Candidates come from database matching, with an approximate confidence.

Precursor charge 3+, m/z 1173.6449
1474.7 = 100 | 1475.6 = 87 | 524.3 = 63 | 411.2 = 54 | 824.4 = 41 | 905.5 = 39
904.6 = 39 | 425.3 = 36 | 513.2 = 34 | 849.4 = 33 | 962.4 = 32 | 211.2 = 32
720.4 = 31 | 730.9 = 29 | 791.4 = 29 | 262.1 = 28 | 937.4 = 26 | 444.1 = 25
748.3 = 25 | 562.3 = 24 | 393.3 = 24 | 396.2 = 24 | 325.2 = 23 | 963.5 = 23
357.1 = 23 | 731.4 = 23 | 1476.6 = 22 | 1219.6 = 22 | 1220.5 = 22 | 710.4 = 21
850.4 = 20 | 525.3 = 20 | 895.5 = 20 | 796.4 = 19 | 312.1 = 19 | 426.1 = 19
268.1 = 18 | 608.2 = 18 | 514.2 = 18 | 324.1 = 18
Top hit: VPTIIPVAISNQNIFNPLLPSATGVITSVEDNGK (prob. 0.90)
Elemental formula: C158H260N40O50
Precursor mass error: +2.7 ppm
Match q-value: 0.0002
Protein: Peptidase C14, caspase catalytic subunit p20 (Tery_2624, Q111K5)
Protein positions: 325-358
Order taken from the database: V1-I4, P6-V7, S10-I14, F15-L19, P20-A22, T23-V25, S28-V29, E30-K34
Ion assignments:
1474.7 = 100 [y15] | 1475.6 = 87 [y15 isotope] | 524.3 = 63 [b5] | 411.2 = 54 [b4] | 824.4 = 41 [unknown] | 905.5 = 39 [unknown]
904.6 = 39 [b9] | 425.3 = 36 [y8^2+] | 513.2 = 34 [unknown] | 849.4 = 33 [y8] | 962.4 = 32 [y9] | 211.2 = 32 [unknown]
720.4 = 31 [b7] | 730.9 = 29 [b14^2+] | 791.4 = 29 [b8] | 262.1 = 28 [unknown] | 937.4 = 26 [unknown] | 444.1 = 25 [unknown]
748.3 = 25 [y7] | 562.3 = 24 [y5] | 393.3 = 24 [b4-H2O] | 396.2 = 24 [b8^2+] | 325.2 = 23 [unknown] | 963.5 = 23 [y9 isotope]
357.1 = 23 [unknown] | 731.4 = 23 [unknown] | 1476.6 = 22 [unknown] | 1219.6 = 22 [y12] | 1220.5 = 22 [unknown] | 710.4 = 21 [unknown]
850.4 = 20 [y8 isotope] | 525.3 = 20 [b5 isotope] | 895.5 = 20 [unknown] | 796.4 = 19 [unknown] | 312.1 = 19 [unknown] | 426.1 = 19 [unknown]
268.1 = 18 [unknown] | 608.2 = 18 [unknown] | 514.2 = 18 [unknown] | 324.1 = 18 [unknown]

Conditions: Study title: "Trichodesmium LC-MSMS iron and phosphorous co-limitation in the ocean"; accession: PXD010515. Sampled organism(s): Trichodesmium erythraeum IMS101. Sample details: strain: IMS101. Proteins were cut into peptides with trypsin. Acquired on Orbitrap Fusion. Low-resolution MS/MS; allow 0.5 m/z on fragment masses.